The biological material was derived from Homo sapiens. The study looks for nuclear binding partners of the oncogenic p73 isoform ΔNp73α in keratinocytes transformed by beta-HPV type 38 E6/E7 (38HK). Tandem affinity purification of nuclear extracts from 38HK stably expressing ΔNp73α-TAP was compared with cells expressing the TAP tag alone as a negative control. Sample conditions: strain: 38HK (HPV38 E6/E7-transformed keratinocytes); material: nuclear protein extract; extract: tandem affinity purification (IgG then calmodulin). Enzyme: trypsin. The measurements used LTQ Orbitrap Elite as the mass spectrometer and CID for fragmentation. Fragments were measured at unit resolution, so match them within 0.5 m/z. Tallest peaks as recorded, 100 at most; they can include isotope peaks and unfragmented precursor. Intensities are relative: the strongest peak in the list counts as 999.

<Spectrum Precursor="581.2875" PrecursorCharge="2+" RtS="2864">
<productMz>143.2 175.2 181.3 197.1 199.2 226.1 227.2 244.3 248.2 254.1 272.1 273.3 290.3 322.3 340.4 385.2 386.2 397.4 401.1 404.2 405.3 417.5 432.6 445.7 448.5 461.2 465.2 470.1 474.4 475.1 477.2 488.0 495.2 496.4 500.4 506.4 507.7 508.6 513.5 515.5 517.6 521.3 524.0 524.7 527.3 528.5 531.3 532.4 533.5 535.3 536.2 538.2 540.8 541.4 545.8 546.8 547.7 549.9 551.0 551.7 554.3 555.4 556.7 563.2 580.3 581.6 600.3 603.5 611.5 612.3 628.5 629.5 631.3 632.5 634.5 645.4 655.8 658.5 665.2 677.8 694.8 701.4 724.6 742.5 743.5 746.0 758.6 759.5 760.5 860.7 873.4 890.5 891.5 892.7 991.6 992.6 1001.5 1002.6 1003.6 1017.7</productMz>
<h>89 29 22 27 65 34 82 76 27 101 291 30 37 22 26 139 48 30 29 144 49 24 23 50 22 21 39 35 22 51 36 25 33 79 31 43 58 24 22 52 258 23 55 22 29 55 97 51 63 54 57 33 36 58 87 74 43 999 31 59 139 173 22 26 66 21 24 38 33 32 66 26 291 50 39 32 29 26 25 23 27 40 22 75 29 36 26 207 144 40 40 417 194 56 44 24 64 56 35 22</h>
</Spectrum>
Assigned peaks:
175.2 y1+ +R
404.2 y3+ +ND
631.3 y5+ +NL
759.5 y6+ +Q
890.5 y7+ +M
531.3 b4+
645.4 b5+ +N
873.4 y7-NH3+
254.1 b2-H2O+
385.2 b3-H2O+
143.2 a1+
272.1 b2+ or y2-H2O+
405.3 y3+ iso1
632.5 y5+ iso1
891.5 y7+ iso1
Hits: {"[+57.0215]-ITMQNLNDR": 0.45, "[+57.0215]-LTMQNLNDR": 0.45}